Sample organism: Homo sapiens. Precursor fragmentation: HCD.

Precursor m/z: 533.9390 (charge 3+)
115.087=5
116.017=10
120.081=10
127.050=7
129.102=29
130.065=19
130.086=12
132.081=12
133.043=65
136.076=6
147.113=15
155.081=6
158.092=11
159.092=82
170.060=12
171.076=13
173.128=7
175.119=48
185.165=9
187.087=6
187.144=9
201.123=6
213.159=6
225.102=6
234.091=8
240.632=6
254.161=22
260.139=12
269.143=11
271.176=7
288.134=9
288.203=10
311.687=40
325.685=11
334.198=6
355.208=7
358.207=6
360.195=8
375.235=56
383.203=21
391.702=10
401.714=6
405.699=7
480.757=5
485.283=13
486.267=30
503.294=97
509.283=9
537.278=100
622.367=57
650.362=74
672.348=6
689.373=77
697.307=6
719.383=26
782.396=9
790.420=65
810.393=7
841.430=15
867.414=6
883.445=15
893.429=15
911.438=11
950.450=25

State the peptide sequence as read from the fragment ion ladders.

The precursor ion (m/z 533.9390, charge 3+) has a neutral mass of 1598.795 Da.

y fragments, read from the C-terminus, starting with one water and one proton (19.018):
y1 175.119: +156.101 = R
y2 288.203: +113.084 = L/I
y3 375.235: +87.032 = S
y4 503.294: +128.059 = Q
y5 689.373: +186.079 = W
y6 790.420: +101.047 = T
y7 950.450: +160.030 = C(+57.02)
Delta (MH+ - last y): 649.35 = a stretch that the mass alone does not identify

b ions: N-terminus first, starting mass one proton (1.007):
b2 254.161: +253.154 = a gap consistent with P + R
b3 383.203: +129.042 = E
b5 537.278: +154.075 = a gap consistent with G + P
b6 650.362: +113.084 = L/I
b7 810.393: +160.031 = C(+57.02)
b8 911.438: +101.045 = T

These steps get as far as {253.154}E{154.075}LC(cam)TWQSLR, leaving the gaps open. I and L are not distinguished.

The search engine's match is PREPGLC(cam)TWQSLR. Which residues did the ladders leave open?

PR weighs 253.154, for the gap of 253.154.
PG weighs 154.074, for the gap of 154.075.
The peptide's calculated mass is 1598.799 Da.

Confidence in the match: 0.99
What each peak is: 175.119 y1 | 288.203 y2 | 375.235 y3 | 503.294 y4 | 689.373 y5 | 790.420 y6 | 950.450 y7 | 254.161 b2 | 383.203 b3 | 240.632 b4 2+ | 537.278 b5 | 269.143 b5 2+ | 650.362 b6 | 325.685 b6 2+ | 810.393 b7 | 405.699 b7 2+ | 911.438 b8 | 158.092 y1-NH3 | 271.176 y2-NH3 | 358.207 y3-NH3 | 485.283 y4-H2O | 486.267 y4-NH3 | 672.348 y5-NH3 | 260.139 b5-H2O 2+ | 893.429 b8-H2O | 355.208 a3 | 509.283 a5 | 622.367 a6 | 782.396 a7 | 883.445 a8 | 155.081 internal PG | 173.128 internal SL-CO | 201.123 internal SL | 288.134 internal TW | 133.043 immonium C(cam) | 159.092 immonium W